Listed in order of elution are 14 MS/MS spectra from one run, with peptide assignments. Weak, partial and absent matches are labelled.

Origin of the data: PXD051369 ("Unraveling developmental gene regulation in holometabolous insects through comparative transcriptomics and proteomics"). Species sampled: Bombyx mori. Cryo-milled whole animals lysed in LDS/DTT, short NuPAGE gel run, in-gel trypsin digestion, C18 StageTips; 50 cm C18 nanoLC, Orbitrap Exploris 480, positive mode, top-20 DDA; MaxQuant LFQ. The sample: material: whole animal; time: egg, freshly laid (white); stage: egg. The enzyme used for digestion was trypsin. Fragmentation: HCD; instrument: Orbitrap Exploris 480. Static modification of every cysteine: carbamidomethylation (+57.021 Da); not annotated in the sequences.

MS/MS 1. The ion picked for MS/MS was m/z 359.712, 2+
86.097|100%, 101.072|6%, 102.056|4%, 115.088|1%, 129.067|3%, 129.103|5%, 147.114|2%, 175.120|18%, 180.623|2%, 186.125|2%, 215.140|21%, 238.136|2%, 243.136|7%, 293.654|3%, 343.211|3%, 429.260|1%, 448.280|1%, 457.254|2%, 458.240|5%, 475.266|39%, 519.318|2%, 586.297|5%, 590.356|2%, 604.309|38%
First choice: GAAASTIK [likely, 70%]
Marked peaks: 86.097 = L/I immonium | 101.072 = a2 | 129.067 = b2 | 129.103 = y1-H2O | 147.114 = y1 | 215.140 = int TI | 448.280 = y4 | 519.318 = y5 | 590.356 = y6

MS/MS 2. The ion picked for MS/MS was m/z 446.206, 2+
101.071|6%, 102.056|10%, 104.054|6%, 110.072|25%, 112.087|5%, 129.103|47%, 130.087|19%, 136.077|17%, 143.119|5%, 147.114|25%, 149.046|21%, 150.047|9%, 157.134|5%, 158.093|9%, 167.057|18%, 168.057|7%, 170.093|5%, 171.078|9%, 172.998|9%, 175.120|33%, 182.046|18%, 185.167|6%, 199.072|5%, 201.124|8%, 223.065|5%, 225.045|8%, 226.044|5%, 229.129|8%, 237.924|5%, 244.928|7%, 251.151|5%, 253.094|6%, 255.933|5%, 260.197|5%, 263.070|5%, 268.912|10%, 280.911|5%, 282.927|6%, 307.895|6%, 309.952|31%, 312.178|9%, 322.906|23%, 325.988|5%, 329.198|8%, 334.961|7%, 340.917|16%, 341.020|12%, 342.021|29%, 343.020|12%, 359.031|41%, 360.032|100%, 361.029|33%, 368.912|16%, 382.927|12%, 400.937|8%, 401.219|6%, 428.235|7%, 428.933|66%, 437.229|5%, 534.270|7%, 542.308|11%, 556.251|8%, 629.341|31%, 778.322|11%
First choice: DM(ox)SGGVGPR [probable, 90%]
Molecular formula: C34H58N12O14S
Explained intensity: 12%
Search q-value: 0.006
Marked peaks: 104.054 = M immonium | 112.087 = R-NH3 immonium | 158.093 = y1-NH3 | 175.120 = y1 | 199.072 = b2-CH4SO | 263.070 = b2 | 329.198 = y3 | 542.308 = y6 | 629.341 = y7

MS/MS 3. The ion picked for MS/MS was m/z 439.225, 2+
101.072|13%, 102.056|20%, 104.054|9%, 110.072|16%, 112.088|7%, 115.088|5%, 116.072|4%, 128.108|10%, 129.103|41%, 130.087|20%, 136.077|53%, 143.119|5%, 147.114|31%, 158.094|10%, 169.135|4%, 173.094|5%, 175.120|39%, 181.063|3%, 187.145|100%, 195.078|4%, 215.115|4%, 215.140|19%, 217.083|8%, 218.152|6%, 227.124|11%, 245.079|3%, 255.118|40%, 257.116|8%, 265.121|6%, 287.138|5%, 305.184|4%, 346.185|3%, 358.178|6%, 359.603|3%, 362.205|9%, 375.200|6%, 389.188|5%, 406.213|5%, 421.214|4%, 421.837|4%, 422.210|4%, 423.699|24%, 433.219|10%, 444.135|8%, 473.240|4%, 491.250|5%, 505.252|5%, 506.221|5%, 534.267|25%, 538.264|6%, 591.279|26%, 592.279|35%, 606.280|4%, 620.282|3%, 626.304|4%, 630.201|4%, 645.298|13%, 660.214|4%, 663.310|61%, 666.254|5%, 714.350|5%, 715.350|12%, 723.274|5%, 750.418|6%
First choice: TLETSGNR [probable, 85%]
Molecular formula: C34H60N12O15
Explained intensity: 37%
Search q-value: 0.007
Marked peaks: 102.056 = E immonium | 112.088 = R-NH3 immonium | 158.094 = y1-NH3 | 175.120 = y1 | 187.145 = a2 | 215.140 = b2 | 346.185 = y3 | 433.219 = y4 | 534.267 = y5 | 645.298 = y6-H2O | 663.310 = y6

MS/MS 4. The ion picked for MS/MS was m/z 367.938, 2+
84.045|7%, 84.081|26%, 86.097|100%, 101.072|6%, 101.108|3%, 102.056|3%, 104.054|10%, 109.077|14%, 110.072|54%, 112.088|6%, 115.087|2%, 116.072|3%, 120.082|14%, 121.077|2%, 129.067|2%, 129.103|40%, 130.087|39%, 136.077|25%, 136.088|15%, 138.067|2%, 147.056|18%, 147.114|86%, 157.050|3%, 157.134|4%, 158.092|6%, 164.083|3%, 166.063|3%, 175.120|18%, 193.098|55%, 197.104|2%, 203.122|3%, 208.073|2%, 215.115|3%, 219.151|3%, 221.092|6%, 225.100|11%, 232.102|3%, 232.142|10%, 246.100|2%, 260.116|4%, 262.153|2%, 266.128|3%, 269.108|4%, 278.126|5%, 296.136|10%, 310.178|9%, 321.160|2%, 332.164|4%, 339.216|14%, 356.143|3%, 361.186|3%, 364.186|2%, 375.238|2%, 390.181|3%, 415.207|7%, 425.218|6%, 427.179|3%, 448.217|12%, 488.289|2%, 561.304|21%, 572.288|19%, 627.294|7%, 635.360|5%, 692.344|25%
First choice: none found

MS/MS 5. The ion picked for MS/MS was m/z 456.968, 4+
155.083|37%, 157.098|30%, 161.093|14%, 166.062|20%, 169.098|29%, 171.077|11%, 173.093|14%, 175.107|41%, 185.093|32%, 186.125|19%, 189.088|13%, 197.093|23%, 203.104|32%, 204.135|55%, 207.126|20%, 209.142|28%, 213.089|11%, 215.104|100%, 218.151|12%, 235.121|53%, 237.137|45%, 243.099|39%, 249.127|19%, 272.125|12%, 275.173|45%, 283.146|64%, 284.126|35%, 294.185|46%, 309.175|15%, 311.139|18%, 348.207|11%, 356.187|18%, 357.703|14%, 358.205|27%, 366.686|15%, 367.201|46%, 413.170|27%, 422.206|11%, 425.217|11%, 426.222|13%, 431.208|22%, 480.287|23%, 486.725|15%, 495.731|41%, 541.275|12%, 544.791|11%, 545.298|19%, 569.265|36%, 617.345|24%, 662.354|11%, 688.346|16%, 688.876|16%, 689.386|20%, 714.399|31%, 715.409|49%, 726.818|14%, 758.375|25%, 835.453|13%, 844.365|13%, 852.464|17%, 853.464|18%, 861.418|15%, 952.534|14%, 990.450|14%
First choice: FKPGEEFEEDRADGAK [confident, 99%]
Molecular formula: C79H117N21O29
Explained intensity: 19%
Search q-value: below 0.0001
Marked peaks: 218.151 = y2 | 275.173 = y3 | 309.175 = y6^2 | 366.686 = y7^2 | 422.206 = y8-H2O^2 | 431.208 = y8^2 | 486.725 = y9-H2O^2 | 495.731 = y9^2 | 541.275 = b5-H2O | 569.265 = y10^2 | 617.345 = y6 | 688.346 = b6 | 726.818 = y13^2 | 861.418 = y8 | 990.450 = y9

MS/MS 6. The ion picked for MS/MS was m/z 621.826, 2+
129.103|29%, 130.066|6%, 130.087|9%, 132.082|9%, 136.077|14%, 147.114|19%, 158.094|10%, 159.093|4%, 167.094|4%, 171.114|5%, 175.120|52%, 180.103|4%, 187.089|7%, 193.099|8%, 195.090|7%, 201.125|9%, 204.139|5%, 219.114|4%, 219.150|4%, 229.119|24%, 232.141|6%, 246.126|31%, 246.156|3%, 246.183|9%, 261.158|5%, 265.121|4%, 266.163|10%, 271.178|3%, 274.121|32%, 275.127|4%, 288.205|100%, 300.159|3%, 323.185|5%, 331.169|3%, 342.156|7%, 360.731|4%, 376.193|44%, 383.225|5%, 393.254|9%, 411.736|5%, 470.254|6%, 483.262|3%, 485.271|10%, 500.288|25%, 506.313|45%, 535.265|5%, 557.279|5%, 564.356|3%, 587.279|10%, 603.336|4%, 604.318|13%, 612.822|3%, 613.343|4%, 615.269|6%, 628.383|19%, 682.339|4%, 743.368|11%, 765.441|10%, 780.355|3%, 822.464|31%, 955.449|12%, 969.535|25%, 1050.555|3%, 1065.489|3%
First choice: SWFGHKPDLR [confident, 99%]
Molecular formula: C58H83N17O14
Explained intensity: 61%
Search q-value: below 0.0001
Marked peaks: 158.094 = y1-NH3 | 159.093 = W immonium | 167.094 = int GH-CO | 175.120 = y1 | 195.090 = int GH | 201.125 = int DL-CO | 229.119 = int DL | 246.126 = a2 | 266.163 = int HK | 271.178 = y2-NH3 | 274.121 = b2 | 288.205 = y2 | 323.185 = int GHK | 342.156 = int FGH | 383.225 = y6^2 | 411.736 = y7^2 | 470.254 = int FGHK | 483.262 = y4-NH3 | 485.271 = y8^2 | 500.288 = y4 | 587.279 = a5 | 612.822 = p-H2O^2 | 615.269 = b5 | 628.383 = y5 | 743.368 = b6 | 765.441 = y6 | 822.464 = y7 | 955.449 = b8 | 969.535 = y8

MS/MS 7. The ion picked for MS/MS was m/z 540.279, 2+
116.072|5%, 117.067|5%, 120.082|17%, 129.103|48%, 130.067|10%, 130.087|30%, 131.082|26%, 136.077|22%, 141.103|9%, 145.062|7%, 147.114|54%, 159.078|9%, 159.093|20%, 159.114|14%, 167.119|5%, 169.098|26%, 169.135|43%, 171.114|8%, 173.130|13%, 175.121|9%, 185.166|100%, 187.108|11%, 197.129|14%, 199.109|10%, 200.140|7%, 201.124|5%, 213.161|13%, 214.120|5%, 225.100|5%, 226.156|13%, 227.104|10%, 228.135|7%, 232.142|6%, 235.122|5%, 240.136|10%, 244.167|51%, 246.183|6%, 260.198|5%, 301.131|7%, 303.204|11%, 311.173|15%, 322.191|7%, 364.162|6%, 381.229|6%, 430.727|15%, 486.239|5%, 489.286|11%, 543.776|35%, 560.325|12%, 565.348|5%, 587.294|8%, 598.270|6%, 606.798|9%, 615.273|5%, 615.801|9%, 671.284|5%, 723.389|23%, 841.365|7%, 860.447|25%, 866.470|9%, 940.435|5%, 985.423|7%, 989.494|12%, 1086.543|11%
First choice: no reliable match

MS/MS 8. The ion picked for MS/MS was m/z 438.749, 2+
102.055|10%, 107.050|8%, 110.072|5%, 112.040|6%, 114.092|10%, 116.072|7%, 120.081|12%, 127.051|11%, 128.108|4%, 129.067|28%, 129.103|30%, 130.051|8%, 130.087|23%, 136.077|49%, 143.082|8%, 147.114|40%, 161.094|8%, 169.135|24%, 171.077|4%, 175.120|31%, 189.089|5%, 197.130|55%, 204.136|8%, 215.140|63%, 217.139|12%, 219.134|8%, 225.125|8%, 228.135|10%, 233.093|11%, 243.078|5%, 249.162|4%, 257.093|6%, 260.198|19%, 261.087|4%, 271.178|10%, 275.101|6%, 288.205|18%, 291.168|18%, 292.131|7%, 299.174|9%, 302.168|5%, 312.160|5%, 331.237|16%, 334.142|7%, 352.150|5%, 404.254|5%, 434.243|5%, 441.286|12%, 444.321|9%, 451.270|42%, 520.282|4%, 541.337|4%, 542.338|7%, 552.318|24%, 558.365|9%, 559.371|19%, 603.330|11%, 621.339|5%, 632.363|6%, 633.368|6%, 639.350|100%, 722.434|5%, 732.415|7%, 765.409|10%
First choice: IMIDLSGK [probable, 90%]
Molecular formula: C38H69N9O12S
Explained intensity: 15%
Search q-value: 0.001
Marked peaks: 129.103 = y1-H2O | 130.087 = y1-NH3 | 147.114 = y1 | 204.136 = y2 | 217.139 = a2 | 291.168 = y3 | 404.254 = y4 | 632.363 = y6

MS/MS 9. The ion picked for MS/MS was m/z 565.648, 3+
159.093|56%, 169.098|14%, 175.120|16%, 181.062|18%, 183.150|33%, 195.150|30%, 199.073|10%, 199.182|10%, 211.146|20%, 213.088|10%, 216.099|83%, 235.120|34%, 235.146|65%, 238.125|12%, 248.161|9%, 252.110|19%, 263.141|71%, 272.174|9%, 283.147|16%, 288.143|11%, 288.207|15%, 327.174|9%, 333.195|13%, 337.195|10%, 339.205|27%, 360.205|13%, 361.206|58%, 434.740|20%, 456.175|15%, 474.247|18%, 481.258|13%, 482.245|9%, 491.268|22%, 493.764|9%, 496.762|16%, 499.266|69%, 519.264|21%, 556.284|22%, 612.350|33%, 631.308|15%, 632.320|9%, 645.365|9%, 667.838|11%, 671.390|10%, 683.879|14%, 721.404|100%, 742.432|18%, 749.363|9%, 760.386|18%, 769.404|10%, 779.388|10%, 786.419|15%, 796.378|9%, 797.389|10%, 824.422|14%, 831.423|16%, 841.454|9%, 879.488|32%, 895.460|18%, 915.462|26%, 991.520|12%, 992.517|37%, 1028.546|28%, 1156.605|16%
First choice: SQLPLQIEDAARPEK [probable, 90%]
Molecular formula: C73H123N21O25
Explained intensity: 14%
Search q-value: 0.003
Marked peaks: 199.073 = b2-NH3 | 216.099 = b2 | 671.390 = y6 | 683.879 = y12^2 | 786.419 = y7 | 915.462 = y8 | 1028.546 = y9 | 1156.605 = y10

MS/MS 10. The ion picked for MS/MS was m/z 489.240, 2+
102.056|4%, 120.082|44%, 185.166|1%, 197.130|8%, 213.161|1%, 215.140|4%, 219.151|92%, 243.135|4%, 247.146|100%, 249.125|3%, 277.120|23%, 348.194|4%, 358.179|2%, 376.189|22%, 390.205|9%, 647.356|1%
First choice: none found

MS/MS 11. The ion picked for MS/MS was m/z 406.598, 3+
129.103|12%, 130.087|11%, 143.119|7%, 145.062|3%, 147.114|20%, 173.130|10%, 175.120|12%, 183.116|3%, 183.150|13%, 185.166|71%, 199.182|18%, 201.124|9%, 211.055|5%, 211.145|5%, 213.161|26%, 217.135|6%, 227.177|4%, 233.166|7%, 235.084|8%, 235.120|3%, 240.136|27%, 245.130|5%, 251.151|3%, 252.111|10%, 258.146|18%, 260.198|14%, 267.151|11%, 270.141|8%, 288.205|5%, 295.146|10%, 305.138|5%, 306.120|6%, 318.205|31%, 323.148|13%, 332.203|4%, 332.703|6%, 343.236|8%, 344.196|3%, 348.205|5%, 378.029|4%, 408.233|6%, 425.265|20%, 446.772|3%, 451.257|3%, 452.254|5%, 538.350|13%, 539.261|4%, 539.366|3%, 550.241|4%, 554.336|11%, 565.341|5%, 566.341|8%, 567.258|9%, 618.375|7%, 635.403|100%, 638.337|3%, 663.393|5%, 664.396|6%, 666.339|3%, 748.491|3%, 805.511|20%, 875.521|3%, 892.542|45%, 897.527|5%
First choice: VLISGLPLHIR [confident, 99%]
Molecular formula: C57H100N16O13
Explained intensity: 64%
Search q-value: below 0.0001
Marked peaks: 145.062 = int SG | 173.130 = int IS-CO | 175.120 = y1 | 183.116 = int IS-H2O | 183.150 = int LP-CO | 185.166 = a2 | 199.182 = int LI-CO | 201.124 = int IS | 211.145 = int LP | 213.161 = b2 | 227.177 = int LI | 240.136 = int ISG-H2O | 251.151 = int LH | 258.146 = int ISG | 288.205 = y2 | 318.205 = y5^2 | 348.205 = int PLH | 425.265 = y3 | 446.772 = y8^2 | 538.350 = y4 | 618.375 = y5-NH3 | 635.403 = y5 | 748.491 = y6 | 805.511 = y7 | 875.521 = y8-NH3 | 892.542 = y8
Likely also present: ANHPFVFFLK [z=3] - 147.114 = y1 | 260.198 = y2 | 323.148 = b3 | 554.336 = y4 | 666.339 = b6 | 897.527 = y7

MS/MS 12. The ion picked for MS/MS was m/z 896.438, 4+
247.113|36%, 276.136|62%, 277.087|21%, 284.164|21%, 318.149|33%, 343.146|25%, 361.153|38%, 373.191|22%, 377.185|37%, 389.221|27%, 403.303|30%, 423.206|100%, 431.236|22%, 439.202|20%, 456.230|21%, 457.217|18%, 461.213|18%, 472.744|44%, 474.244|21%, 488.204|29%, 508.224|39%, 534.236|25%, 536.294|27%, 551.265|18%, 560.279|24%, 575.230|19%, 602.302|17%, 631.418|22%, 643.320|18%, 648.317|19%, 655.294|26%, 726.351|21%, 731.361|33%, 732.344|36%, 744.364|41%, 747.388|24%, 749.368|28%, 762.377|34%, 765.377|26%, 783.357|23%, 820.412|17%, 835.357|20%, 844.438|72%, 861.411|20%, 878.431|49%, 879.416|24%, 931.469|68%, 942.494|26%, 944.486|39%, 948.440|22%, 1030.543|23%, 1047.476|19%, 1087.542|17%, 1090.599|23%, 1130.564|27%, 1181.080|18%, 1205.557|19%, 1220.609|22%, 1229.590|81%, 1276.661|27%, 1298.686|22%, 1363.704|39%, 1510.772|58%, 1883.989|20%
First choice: VM(ox)ALETTVTYPTSSDSPYIFSGEACLDLDKKK [probable, 90%]
Molecular formula: C157H248N36O55S2
Explained intensity: 37%
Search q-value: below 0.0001
Marked peaks: 247.113 = b2 | 318.149 = b3 | 403.303 = y3 | 431.236 = b4 | 461.213 = int M(ox)ALE | 488.204 = int PTSSD | 560.279 = b5 | 631.418 = y5 | 643.320 = b6-H2O | 744.364 = b7-H2O | 747.388 = y13-NH3^2 | 762.377 = b7 | 942.494 = y16^2 | 944.486 = b9-H2O | 1090.599 = y9 | 1130.564 = y20^2 | 1181.080 = y21^2 | 1220.609 = y22-H2O^2 | 1229.590 = y22^2 | 1276.661 = y11 | 1363.704 = y12 | 1510.772 = y13 | 1883.989 = y16

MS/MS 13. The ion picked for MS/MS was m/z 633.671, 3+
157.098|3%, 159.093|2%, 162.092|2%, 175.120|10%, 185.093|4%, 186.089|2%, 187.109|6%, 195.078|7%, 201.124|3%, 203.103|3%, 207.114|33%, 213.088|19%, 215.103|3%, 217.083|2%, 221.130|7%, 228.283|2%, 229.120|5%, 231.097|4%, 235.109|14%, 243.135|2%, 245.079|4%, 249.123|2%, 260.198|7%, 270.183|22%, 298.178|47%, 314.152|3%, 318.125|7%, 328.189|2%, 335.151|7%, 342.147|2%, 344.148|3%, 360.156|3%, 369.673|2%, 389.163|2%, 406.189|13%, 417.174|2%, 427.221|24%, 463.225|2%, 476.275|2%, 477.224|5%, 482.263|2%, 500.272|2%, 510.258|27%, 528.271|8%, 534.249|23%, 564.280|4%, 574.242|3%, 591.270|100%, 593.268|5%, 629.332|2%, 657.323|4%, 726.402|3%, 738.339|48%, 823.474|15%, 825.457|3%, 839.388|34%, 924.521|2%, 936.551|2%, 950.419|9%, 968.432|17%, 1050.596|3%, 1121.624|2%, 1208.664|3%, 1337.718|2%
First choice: SFLDVESANLPHLTDLK [probable, 90%]
Molecular formula: C85H135N21O28
Explained intensity: 14%
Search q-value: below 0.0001
Marked peaks: 207.114 = a2 | 235.109 = b2 | 260.198 = y2 | 463.225 = b4 | 476.275 = y4 | 726.402 = y6 | 823.474 = y7 | 936.551 = y8 | 1050.596 = y9 | 1121.624 = y10 | 1208.664 = y11 | 1337.718 = y12

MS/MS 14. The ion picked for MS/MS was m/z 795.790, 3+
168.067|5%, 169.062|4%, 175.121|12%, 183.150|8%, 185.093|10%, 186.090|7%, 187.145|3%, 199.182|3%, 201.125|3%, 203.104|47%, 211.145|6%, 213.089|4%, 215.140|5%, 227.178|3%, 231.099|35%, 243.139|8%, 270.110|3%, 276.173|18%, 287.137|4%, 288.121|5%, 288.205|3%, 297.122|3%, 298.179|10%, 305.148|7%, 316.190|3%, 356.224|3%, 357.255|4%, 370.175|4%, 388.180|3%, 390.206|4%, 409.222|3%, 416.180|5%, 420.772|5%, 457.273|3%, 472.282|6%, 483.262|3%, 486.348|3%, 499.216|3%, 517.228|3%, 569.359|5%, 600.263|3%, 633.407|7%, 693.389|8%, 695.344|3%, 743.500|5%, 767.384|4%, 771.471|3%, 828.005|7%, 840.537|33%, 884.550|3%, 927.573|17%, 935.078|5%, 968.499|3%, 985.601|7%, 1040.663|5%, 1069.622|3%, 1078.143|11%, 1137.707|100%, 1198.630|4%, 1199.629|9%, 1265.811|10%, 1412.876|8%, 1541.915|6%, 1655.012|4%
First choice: TEGQTTILEFKPLSPGTVVVIR [confident, 99%]
Molecular formula: C108H181N27O33
Explained intensity: 84%
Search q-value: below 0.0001
Marked peaks: 175.121 = y1 | 183.150 = int PL-CO | 185.093 = int SP | 186.090 = int GQ | 187.145 = int TI-CO | 199.182 = int IL-CO | 201.125 = int LS | 203.104 = a2 | 211.145 = int PL | 213.089 = b2-H2O | 215.140 = int TI | 227.178 = int IL | 231.099 = b2 | 270.110 = b3-H2O | 276.173 = int FK | 287.137 = int GQT | 288.121 = b3 | 288.205 = y2 | 298.179 = int PLS | 316.190 = int TTI | 356.224 = int ILE | 390.206 = int LEF | 416.180 = b4 | 420.772 = y8^2 | 457.273 = int TILE | 486.348 = y4 | 499.216 = b5-H2O | 517.228 = b5 | 569.359 = y11^2 | 600.263 = b6-H2O | 633.407 = y12^2 | 771.471 = y14^2 | 828.005 = y15^2 | 840.537 = y8 | 884.550 = y16^2 | 927.573 = y9 | 935.078 = y17^2 | 985.601 = y18^2 | 1040.663 = y10 | 1069.622 = y20-NH3^2 | 1078.143 = y20^2 | 1137.707 = y11 | 1265.811 = y12 | 1412.876 = y13 | 1541.915 = y14 | 1655.012 = y15